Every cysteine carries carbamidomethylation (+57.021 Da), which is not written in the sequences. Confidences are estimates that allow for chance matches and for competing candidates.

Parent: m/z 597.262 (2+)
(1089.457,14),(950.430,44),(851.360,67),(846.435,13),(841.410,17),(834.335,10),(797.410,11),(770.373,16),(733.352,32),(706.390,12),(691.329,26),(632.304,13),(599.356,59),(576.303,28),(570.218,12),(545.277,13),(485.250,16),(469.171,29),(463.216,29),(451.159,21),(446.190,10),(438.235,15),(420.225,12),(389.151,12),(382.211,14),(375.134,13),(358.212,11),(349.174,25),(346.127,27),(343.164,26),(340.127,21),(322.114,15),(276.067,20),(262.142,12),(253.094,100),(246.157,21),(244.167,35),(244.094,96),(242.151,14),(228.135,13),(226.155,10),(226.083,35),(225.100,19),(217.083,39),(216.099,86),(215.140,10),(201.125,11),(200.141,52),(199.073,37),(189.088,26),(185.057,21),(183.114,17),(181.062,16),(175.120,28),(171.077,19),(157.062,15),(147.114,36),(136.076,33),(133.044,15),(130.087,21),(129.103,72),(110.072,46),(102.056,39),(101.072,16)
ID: NEVCDLNSDK (prob. 0.99)
PTMs: only the fixed ones
Elemental formula: C46H76N14O21S
Calculated monoisotopic mass: 1192.5030 Da
Bonds covered: 8 of 9
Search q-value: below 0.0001
Protein's organism: Candida albicans
Peak identities:
ion	m/z
y1	147.114
y2	262.142
y3	349.174
y4	463.216
y5	576.303
y6	691.329
y7	851.360
y8	950.430
b2	244.094
b3	343.164
y1-H2O	129.103
y1-NH3	130.087
y4-NH3	446.190
y7-NH3	834.335
b2-H2O	226.083
a2	216.099
int. VCD	375.134
int. EVC	389.151
imm(E)	102.056
imm(C(cam))	133.044

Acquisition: Species of origin: Candida albicans. The study examines how loss of the main mitochondrial RNA-degrading complex (mtEXO) changes the mitochondrial proteome of Candida albicans. Proteins from mitochondria isolated from mutant and control strains were compared by LC-MS/MS. Conditions of this sample: material: isolated mitochondria; extract: FASP trypsin digest. The proteins had been digested by trypsin. The peptide ions were fragmented by HCD; the mass spectrometer was LTQ Orbitrap Elite.